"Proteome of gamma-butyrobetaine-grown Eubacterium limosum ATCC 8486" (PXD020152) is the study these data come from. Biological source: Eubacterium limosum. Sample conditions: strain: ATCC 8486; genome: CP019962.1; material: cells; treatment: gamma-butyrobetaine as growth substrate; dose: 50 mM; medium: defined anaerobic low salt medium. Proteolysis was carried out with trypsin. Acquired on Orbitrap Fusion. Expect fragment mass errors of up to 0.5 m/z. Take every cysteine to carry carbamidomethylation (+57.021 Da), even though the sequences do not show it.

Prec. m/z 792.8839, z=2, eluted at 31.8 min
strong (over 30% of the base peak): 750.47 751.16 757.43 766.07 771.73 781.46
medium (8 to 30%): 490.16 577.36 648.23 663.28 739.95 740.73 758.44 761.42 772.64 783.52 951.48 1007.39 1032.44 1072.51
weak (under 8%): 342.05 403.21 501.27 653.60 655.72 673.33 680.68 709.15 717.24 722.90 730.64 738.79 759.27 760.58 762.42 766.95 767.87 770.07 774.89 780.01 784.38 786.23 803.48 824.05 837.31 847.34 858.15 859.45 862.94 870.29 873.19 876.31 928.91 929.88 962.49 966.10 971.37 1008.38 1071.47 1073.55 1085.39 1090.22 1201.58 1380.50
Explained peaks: y(3) = 403.21, y(4) = 490.16, y(5) = 577.36, y(6) = 648.23, y(12) 2+ = 663.28, b(6) = 709.15, y(7) = 761.42, y(7) 13C = 762.42, parent-H2O 2+ = 783.52, y(8) = 876.31, y(9) = 1007.39, b(9) = 1008.38
Best match: LFTSEMDIASSDIR
Probability correct: 0.90
Modified residues: none
Bonds covered: 8 of 13
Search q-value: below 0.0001
Protein: Probable nicotinate-nucleotide adenylyltransferase (nadD, A0AAC9W419)
Position in protein: 159-172
Protein's organism: Eubacterium limosum